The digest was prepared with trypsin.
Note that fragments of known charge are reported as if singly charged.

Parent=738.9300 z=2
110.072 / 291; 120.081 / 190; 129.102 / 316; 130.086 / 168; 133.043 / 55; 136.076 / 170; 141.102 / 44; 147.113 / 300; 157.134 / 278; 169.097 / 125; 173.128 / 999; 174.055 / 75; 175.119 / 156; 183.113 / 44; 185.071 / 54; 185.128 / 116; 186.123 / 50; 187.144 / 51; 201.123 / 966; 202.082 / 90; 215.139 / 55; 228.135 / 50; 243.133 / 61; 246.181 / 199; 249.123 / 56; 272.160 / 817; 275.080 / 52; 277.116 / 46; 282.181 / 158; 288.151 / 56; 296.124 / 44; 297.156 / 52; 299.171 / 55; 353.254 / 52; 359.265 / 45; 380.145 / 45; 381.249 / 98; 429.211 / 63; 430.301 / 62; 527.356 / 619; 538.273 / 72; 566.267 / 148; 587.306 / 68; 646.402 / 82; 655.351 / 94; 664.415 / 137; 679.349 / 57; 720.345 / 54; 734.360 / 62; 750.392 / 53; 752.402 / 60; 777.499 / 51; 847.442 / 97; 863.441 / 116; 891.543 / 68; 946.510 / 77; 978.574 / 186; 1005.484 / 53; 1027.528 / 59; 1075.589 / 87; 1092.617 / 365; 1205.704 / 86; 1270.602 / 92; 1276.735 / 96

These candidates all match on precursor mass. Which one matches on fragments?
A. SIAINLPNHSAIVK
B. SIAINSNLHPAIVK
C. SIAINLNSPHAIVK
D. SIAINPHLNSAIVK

B fits best. Matched ions (b and y): 10 for A, 14 for B, 11 for C and 10 for D.

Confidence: 99%
Interpreted peaks: 173.128 (a2), 201.123 (b2), 272.160 (b3), 527.356 (y5), 1092.617 (y10), 129.102 (y1-18), 147.113 (y1), 110.072 (H immonium), 157.134 (int IA-28), 246.181 (y2), 978.574 (y9), 130.086 (y1-17), 282.181 (int PAI), 664.415 (y6), 169.097 (int PA), 185.128 (int IA), 381.249 (int PAIV), 1276.735 (y12), 202.082 (int NS), 1075.589 (y10-17), 1205.704 (y11), 891.543 (y8), 429.211 (int INSN), 430.301 (y4), 299.171 (int AIN), 777.499 (y7), 228.135 (int IN), 359.265 (y3), 141.102 (int PA-28), 183.113 (b2-18)